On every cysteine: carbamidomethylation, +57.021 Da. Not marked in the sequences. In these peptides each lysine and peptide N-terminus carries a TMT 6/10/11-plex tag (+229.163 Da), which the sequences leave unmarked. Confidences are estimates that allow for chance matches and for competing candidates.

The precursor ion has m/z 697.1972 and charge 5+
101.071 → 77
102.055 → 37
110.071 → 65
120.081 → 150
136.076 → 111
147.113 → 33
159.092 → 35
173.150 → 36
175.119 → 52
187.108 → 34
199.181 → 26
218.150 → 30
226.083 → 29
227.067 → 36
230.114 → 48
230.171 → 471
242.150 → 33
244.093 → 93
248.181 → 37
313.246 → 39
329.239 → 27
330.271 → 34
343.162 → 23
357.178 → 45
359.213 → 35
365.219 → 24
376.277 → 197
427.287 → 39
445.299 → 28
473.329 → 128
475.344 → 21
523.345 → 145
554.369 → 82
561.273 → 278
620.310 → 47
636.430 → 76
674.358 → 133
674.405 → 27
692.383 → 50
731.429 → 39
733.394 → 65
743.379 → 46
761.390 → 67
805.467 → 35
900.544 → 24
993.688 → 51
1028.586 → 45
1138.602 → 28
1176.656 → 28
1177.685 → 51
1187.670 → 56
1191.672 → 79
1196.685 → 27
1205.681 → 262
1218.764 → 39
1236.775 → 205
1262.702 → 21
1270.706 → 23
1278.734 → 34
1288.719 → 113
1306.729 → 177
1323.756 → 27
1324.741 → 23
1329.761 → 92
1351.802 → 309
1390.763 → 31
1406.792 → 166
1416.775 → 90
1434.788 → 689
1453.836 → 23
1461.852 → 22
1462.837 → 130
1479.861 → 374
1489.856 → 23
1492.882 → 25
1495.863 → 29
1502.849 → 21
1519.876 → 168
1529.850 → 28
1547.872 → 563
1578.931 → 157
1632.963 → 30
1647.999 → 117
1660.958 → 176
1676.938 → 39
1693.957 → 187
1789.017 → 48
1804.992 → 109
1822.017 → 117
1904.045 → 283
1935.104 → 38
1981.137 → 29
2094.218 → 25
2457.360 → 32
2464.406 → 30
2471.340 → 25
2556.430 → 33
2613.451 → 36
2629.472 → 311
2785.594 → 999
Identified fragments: 376.28 y1 +K, 523.35 y2 +F, 636.43 y3 +L, 993.69 y4 +K, 554.37 y5++ +N, 1236.78 y6 +E, 1351.80 y7 +D, 1479.86 y8 +Q, 1578.93 y9 +V, 1693.96 y10 +D, 1822.02 y11 +Q, 1935.10 y12 +L, 359.21 b1 +E, 561.27 b3 +SD, 674.36 b4 +L, 761.39 b5 +S, 1205.68 b7 +SK, 1306.73 b8 +T, 1434.79 b9 +Q, 1547.87 b10 +L, 1660.96 b11 +L, 1789.02 b12 +Q, 1904.05 b13 +D, 1218.76 y6-H2O, 1461.85 y8-H2O, 1462.84 y8-NH3, 731.43 y8-H2O++, 1676.94 y10-NH3, 1804.99 y11-NH3, 743.38 b5-H2O, 1187.67 b7-H2O, 1288.72 b8-H2O, 1416.78 b9-H2O, 1529.85 b10-H2O, 733.39 a5, 1177.69 a7, 1278.73 a8, 1406.79 a9, 1519.88 a10, 1632.96 a11, 230.11 int TQ, 242.15 int QL, 244.09 int QD, 343.16 int QDV, 357.18 int LQD, 427.29 int SK-H2O, 445.30 int SK, 674.41 int SKTQ, 101.07 imm(Q), 102.06 imm(E), 120.08 imm(F), 230.17 intact tag
First choice: ESDLSSKTQLLQDVQDENKLFK (99%)
Mods: only the fixed ones | Formula: C142[13C]16H261N33[15N]4O49 | Intensity explained: 69% | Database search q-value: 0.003 | Stretches of unproven order: S2-D3, S6-K7

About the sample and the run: The sample originates from Homo sapiens. Sample conditions: strain: iPSC line with NKX2-1 GFP and SFTPC tdTomato reporters; material: iPSC-derived alveolar epithelial type 2 cells; genotype: doxycycline-inducible KRAS G12D in AAVS1; extract: whole proteome; tmt mix: doxycycline vs vehicle. Digestion was done with trypsin. The data come from Q Exactive HF-X. These are deconvoluted peaks, so an ion of higher charge, the precursor included, can appear at its 1+ m/z.